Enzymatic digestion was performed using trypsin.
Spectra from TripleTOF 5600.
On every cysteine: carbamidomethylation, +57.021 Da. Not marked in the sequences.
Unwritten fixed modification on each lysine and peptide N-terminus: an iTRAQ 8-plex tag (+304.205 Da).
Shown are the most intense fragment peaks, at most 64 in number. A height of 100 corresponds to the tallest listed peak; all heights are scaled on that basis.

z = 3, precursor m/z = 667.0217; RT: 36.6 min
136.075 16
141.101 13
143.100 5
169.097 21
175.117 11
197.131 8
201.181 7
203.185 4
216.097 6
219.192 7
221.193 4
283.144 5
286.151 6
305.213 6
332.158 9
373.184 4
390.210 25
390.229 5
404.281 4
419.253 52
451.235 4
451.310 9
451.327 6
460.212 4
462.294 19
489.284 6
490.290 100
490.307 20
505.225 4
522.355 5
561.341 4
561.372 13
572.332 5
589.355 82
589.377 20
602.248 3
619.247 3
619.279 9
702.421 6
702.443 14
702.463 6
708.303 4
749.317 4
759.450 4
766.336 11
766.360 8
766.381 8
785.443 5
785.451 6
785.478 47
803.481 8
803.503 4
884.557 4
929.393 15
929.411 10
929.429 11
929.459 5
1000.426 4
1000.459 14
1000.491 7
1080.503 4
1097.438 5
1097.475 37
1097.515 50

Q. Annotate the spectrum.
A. 175.12 = y1 +R, 390.21 = y3 +SQ, 619.28 = y5 +ND, 766.34 = y6 +F, 929.41 = y7 +Y, 1000.46 = y8 +A, 1097.52 = y9 +P, 419.25 = b1 +N, 490.29 = b2 +A, 589.36 = b3 +V, 702.44 = b4 +I, 803.50 = b5 +T, 286.15 = y2-NH3, 373.18 = y3-NH3, 602.25 = y5-NH3, 749.32 = y6-NH3, 572.33 = b3-NH3, 785.48 = b5-H2O, 884.56 = b6-H2O, 462.29 = a2, 561.37 = a3, 141.10 = int PA-CO, 169.10 = int PA, 216.10 = int SQ, 332.16 = int PAY, 708.30 = int PAYFND, 136.08 = Imm-Y, 305.21 = tag ion

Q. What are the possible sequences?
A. NAVITVPAYFNDSQR (almost certain)